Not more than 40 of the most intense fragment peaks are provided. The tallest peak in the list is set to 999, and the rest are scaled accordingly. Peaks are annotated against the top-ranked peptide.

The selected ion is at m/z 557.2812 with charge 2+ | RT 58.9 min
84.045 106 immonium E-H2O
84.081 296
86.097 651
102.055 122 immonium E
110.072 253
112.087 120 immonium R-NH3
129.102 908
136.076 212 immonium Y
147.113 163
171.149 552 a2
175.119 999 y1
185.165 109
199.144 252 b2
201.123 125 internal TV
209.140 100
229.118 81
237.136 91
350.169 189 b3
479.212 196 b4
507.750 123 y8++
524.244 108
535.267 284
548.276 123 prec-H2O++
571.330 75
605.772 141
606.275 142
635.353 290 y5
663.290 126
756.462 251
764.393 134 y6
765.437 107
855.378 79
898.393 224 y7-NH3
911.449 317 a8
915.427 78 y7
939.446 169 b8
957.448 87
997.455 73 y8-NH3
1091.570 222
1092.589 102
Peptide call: VVEEPYTVR plus a sodium ion in place of a proton (+21.982 Da), site not determined (high, 90%)

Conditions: Organisms in this study: Homo sapiens and Mus musculus. Protease for the digest: trypsin. The instrument in this experiment was Q Exactive.